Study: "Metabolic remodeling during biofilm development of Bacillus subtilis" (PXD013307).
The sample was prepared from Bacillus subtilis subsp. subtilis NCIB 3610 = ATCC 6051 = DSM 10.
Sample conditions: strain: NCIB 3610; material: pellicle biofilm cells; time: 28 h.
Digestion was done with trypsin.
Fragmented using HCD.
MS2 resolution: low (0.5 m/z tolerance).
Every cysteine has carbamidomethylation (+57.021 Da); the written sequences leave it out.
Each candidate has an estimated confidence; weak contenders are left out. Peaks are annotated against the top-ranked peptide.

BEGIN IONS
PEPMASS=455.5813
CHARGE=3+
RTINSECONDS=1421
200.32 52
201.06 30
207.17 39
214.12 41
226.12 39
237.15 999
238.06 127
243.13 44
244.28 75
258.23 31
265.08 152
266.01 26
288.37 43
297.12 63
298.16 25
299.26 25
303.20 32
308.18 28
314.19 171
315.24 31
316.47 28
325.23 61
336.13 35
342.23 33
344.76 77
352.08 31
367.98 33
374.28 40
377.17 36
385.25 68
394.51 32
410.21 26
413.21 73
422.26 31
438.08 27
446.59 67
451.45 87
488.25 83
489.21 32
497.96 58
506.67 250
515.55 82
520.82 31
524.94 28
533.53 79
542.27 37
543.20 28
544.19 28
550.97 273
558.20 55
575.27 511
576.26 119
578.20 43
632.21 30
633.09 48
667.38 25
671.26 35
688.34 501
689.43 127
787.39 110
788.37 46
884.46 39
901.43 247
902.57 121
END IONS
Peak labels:
303.20	y(2)
374.28	y(3)
488.25	y(4)
575.27	y(5)
688.34	y(6)
344.76	y(6) 2+
787.39	y(7)
901.43	y(8)
451.45	y(8) 2+
515.55	y(9) 2+
550.97	y(10) 2+
265.08	b(2)
336.13	b(3)
578.20	b(5)
558.20	y(5)-NH3
237.15	a(2)
308.18	a(3)
489.21	y(4) iso1
576.26	y(5) iso1
689.43	y(6) iso1
788.37	y(7) iso1
902.57	y(8) iso1
Possible identities:
  TYAQNVISNAKR (very strong)
Mods: none
Formula: C58H97N19O19
Monoisotopic mass: 1363.7208 Da
Bonds covered: 9 of 11
Protein match: Serine hydroxymethyltransferase (glyA, P39148)
Taxon: Bacillus subtilis